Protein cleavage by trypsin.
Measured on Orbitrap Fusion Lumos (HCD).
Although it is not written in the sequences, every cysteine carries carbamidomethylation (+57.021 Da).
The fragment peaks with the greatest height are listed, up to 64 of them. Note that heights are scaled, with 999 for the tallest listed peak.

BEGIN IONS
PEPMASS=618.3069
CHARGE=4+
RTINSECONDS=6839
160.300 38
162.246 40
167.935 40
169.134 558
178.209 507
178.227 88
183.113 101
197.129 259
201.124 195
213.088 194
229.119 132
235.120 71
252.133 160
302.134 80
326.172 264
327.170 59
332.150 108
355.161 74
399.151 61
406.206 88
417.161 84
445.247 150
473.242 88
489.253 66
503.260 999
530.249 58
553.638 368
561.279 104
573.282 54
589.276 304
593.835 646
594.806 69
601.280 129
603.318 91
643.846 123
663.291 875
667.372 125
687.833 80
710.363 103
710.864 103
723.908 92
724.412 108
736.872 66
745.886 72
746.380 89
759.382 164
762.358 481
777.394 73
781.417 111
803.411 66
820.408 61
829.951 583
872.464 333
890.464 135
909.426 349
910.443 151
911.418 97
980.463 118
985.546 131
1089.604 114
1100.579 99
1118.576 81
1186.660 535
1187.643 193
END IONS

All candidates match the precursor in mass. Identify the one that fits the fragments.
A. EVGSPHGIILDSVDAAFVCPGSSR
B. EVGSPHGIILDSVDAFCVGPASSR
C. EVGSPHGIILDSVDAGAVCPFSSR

(A)

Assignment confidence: 0.99
Marked peaks:
a2	201.124
b2	229.119
internal PH	235.120
y5 2+	252.133
internal DSV	302.134
y6 2+	332.150
b4-H2O	355.161
y4	406.206
internal DSVD	417.161
y5	503.260
y22 4+	561.279
b6-H2O	589.276
b12 2+	603.318
b13-H2O 2+	643.846
y6	663.291
b14 2+	710.363
b14 2+ 13C	710.864
b15-H2O 2+	736.872
b15 2+	745.886
b8-H2O	759.382
y7	762.358
b8	777.394
b9-H2O	872.464
b9	890.464
y8	909.426
y9	980.463
b10-H2O	985.546
b11-H2O	1100.579
b11	1118.576